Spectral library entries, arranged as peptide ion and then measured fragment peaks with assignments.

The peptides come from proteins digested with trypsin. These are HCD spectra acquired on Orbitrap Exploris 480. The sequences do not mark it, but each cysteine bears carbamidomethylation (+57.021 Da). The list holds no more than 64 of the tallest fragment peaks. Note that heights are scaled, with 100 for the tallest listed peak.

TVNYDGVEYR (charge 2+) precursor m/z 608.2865
"120.081","4"
"128.107","5"
"129.102","14"
"130.086","2"
"136.076","17" "immonium Y"
"147.113","4"
"155.118","2"
"157.110","2" "y1-H2O"
"158.093","3" "y1-NH3"
"173.128","100" "a2"
"175.119","16" "y1"
"186.124","5" "int. VN-CO"
"187.072","2"
"201.123","24" "b2"
"214.118","3" "int. VN"
"215.139","7"
"233.092","3"
"235.144","9"
"243.134","6"
"250.118","16" "int. NY-CO"
"263.138","3"
"278.113","2" "int. NY"
"310.174","1"
"314.172","2"
"315.166","10" "b3"
"321.156","2" "y2-NH3"
"338.182","13" "y2"
"391.245","2"
"399.199","7"
"401.169","1" "int. DGVE"
"419.240","11"
"467.225","5" "y3"
"468.737","3"
"566.294","3" "y4"
"588.344","2"
"591.301","2"
"599.313","2"
"599.804","4"
"623.314","33" "y5"
"685.399","14"
"692.338","2"
"700.336","3"
"720.332","3" "y6-H2O"
"721.317","5" "y6-NH3"
"727.385","1"
"738.341","47" "y6"
"771.403","2"
"780.362","3"
"797.389","25"
"831.422","2"
"870.513","2"
"901.404","22" "y7"
"911.385","6"
"912.444","3"
"936.462","5"
"973.493","5"
"997.439","2" "y8-H2O"
"998.421","11" "y8-NH3"
"1013.516","4"
"1015.446","49" "y8"
"1026.412","2"
"1041.509","4"
"1059.526","2"
"1125.483","3"
Reliability: 0.99

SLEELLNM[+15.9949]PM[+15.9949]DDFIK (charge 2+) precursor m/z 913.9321
"120.081","12" "immonium F"
"129.102","13" "y1-H2O"
"130.086","16" "y1-NH3"
"136.076","8"
"147.113","30" "y1"
"173.129","100" "a2"
"175.119","6"
"183.113","6" "b2-H2O"
"199.180","6"
"201.123","78" "b2"
"215.139","10" "int. LE-CO"
"228.134","6" "int. LN"
"231.096","7" "int. EE-CO"
"241.082","14" "int. EE-H2O"
"243.134","19" "int. LE"
"259.092","50" "int. EE"
"260.197","12" "y2"
"262.086","8" "int. NM[+15.9949]"
"312.155","11" "b3-H2O"
"330.166","49" "b3"
"354.166","13" "int. LEE-H2O"
"360.122","6" "int. PM[+15.9949]D"
"372.176","36" "int. LEE"
"407.272","10"
"425.240","7"
"431.215","9" "a4"
"441.197","23" "b4-H2O"
"459.208","57" "b4"
"475.149","16" "int. PM[+15.9949]DD"
"485.260","6" "int. LEEL"
"522.293","15" "y4"
"527.271","12"
"544.300","16" "a5"
"554.281","18" "b5-H2O"
"558.214","7"
"572.293","27" "b5"
"622.215","10" "int. PM[+15.9949]DDF"
"637.316","10" "y5"
"671.300","6"
"685.375","7" "b6"
"735.299","10" "int. PM[+15.9949]DDFI"
"799.410","7"
"817.409","62" "y7-CH4SO"
"881.407","94" "y7"
"883.430","9"
"900.446","10"
"946.448","12" "b8"
"964.443","24" "y8-CH4SO"
"1014.488","21"
"1028.441","25" "y8"
"1037.475","6"
"1038.465","7"
"1061.471","7"
"1078.488","51" "y9-CH4SO"
"1125.462","6" "y9-NH3"
"1127.576","19"
"1142.486","41" "y9"
"1191.572","40" "y10-CH4SO"
"1240.661","7"
"1255.568","25" "y10"
"1304.654","14" "y11-CH4SO"
"1368.657","11" "y11"
"1369.670","11" "y11 13C"
"1498.707","6"
Reliability: 0.99